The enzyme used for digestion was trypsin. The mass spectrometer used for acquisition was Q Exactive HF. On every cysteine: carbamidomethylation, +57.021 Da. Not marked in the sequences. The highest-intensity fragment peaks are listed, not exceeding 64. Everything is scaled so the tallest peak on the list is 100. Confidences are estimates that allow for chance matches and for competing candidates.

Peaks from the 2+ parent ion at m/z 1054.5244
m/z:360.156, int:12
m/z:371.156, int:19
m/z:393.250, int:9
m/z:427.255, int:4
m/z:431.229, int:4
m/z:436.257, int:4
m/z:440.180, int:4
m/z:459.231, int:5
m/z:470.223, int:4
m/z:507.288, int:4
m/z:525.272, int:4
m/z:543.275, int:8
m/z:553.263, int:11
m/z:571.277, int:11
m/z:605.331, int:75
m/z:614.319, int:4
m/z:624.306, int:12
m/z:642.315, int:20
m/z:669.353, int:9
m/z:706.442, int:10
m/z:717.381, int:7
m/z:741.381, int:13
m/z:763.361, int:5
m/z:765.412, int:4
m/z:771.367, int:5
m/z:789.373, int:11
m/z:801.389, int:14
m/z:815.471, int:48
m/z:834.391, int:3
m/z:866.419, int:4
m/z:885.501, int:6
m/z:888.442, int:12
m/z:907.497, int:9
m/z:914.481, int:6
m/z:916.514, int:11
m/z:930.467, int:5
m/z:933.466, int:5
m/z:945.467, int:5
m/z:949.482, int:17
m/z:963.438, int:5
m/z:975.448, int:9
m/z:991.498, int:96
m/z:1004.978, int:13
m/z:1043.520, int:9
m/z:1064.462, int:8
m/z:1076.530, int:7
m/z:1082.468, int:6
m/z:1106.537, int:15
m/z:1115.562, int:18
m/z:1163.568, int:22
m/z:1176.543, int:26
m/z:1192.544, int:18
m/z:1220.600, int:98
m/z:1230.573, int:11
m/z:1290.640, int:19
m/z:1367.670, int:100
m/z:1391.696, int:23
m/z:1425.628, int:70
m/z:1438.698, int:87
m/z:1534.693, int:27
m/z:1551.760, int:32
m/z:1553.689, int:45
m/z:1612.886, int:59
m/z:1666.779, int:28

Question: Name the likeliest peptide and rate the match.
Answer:
  VPGTDSLAFGSCTPLPDFVK, confident, 99%

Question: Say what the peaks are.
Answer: 360.156 is int(PDF), 371.156 is int(PGTD), 393.250 is y3, 470.223 is b5, 605.331 is y5, 741.381 is b8, 815.471 is y7, 888.442 is b9, 916.514 is y8, 945.467 is b10, 1004.978 is y19 2+, 1076.530 is y9, 1163.568 is y10, 1192.544 is b12, 1220.600 is y11, 1367.670 is y12, 1438.698 is y13, 1551.760 is y14

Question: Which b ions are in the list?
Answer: b5, b8, b9, b10 and b12.